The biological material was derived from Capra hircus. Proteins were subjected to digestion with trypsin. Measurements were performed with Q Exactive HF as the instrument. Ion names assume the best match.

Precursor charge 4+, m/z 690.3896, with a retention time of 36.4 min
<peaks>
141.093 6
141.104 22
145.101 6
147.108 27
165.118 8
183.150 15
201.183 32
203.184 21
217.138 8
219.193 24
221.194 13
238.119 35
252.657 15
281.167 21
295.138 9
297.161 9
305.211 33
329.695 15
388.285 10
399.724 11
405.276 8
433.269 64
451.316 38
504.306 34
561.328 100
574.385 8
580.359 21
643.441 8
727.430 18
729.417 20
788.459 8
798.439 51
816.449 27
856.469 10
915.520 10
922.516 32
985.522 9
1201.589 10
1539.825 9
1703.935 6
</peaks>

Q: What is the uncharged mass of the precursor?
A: 2757.529 Da, which is the difference m/z − 1.00728 multiplied by 4.

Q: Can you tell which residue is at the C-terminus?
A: Lysine, written K.

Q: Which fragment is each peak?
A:
y1	451.316
y2	580.359
y3	727.430
y4	856.469
y5	985.522
y7	1201.589
y10 2+	922.516
b1	433.269
b2	504.306
b3	561.328
b5	729.417
b6	816.449
b7	915.520
b6-H2O	798.439
a1	405.276
a6	788.459
int. PLK(+304.21)	643.441
cleaved tag	305.211

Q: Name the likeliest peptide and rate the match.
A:
  (+304.21)-QAGPASVPLK(+304.21)SEEEFEK(+304.21)	firm

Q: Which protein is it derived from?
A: Protein disulfide-isomerase (A0A8C2RAB3), residues 131 to 147 (not unique: other genes encoding it, 2).